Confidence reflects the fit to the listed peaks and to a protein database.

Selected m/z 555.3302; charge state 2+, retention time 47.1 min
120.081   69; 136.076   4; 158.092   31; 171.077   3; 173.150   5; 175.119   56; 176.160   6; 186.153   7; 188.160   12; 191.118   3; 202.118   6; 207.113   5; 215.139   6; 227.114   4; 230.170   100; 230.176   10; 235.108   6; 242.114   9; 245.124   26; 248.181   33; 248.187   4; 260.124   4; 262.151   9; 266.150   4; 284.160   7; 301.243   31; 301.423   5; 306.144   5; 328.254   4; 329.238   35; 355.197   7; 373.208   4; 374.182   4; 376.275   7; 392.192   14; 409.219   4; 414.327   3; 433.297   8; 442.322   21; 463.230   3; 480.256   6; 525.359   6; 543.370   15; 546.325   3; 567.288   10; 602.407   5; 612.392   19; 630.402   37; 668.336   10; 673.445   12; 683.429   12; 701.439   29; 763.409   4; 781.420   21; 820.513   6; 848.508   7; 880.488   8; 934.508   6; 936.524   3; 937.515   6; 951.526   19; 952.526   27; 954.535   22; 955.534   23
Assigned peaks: 175.119 y1 +R; 262.151 y2 +S; 409.219 y3 +F; 480.256 y4 +A; 567.288 y5 +S; 668.336 y6 +T; 781.420 y7 +L; 329.238 b1 +(tmt)-V; 442.322 b2 +L; 543.370 b3 +T; 630.402 b4 +S; 701.439 b5 +A; 848.508 b6 +F; 158.092 y1-17; 245.124 y2-17; 392.192 y3-17; 463.230 y4-17; 763.409 y7-18; 525.359 b3-18; 612.392 b4-18; 683.429 b5-18; 301.243 a1; 414.327 a2; 602.407 a4; 673.445 a5; 820.513 a6; 546.325 parent-18^2; 207.113 int FS-28; 215.139 int LT; 235.108 int FS; 242.114 int TSA-18; 260.124 int TSA; 306.144 int SAF; 373.208 int LTSA; 120.081 Imm-F; 230.170 intact tag
Candidate peptides:
#1 (tmt)-VLTSAFSR (prob. 0.99)
PTMs: a TMT 6/10/11-plex tag on the N-terminus; Mass error: +1.3 ppm; Matched intensity: 72%; Bond coverage: 7 of 7; From protein: N-terminal kinase-like protein (Scyl1, Q9EQC5); Protein positions: 467-474

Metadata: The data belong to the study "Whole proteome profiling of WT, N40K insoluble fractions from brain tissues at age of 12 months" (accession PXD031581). The sample was taken from Mus musculus. Sample details: run type: fraction series; material: hippocampus; time: 12 months of age; extract: RIPA-insoluble fraction (8 M urea, 2% SDS); tmt mix: wild type and N40K transgenic; fraction: 29. The protease here was trypsin. For these measurements the instrument was Q Exactive HF and fragmentation was done by HCD.